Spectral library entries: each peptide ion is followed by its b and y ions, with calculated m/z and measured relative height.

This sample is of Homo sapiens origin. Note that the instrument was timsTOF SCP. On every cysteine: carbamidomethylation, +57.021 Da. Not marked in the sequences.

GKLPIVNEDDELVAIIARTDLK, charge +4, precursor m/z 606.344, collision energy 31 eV
[260.197, 51] <y2>
[299.208, 63] <b3>
[396.261, 51] <b4>
[408.751, 53] <y7(2+)>
[465.293, 74] <y8(2+)>
[500.811, 56] <y9(2+)>
[509.345, 70] <b5>
[550.345, 85] <y10(2+)>
[606.887, 63] <y11(2+)>
[608.413, 36] <b6>
[632.373, 41] <y5>
[671.409, 25] <y12(2+)>
[703.410, 37] <y6>
[728.922, 84] <y13(2+)>
[786.436, 85] <y14(2+)>
[816.494, 28] <y7>
[850.957, 39] <y15(2+)>
[907.978, 100] <y16(2+)>
[929.578, 43] <y8>
[1099.683, 44] <y10>
[1210.595, 20] <b11>

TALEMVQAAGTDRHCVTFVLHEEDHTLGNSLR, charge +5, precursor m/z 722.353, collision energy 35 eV
[286.176, 93] <b3>
[375.235, 71] <y3>
[489.278, 41] <y4>
[659.383, 68] <y6>
[704.334, 84] <y12(2+)>
[760.431, 68] <y7>
[760.876, 100] <y13(2+)>
[897.490, 50] <y8>
[1132.547, 91] <y19(2+)>

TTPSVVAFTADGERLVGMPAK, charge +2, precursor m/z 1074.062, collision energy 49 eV
[300.155, 57] <b3>
[315.203, 76] <y3>
[486.256, 34] <b5>
[503.265, 42] <y5>
[656.361, 64] <b7>
[715.417, 32] <y7>
[871.518, 100] <y8>
[1057.582, 40] <y10>
[1344.694, 14] <y13>

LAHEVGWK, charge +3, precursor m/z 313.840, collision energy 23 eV
[322.187, 69] <b3>
[333.192, 51] <y2>
[378.195, 100] <y6(2+)>
[390.214, 95] <y3>
[413.714, 83] <y7(2+)>
[451.230, 69] <b4>
[489.282, 63] <y4>
[607.320, 25] <b6>
[618.325, 64] <y5>
[755.383, 29] <y6>

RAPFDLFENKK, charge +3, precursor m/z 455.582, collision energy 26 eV
[275.208, 45] <y2>
[294.150, 47] <b5(2+)>
[333.184, 75] <y5(2+)>
[389.251, 50] <y3>
[389.727, 54] <y6(2+)>
[472.267, 30] <b4>
[518.293, 77] <y4>
[587.294, 100] <b5>
[665.362, 93] <y5>
[700.378, 75] <b6>
[778.446, 12] <y6>
[893.473, 38] <y7>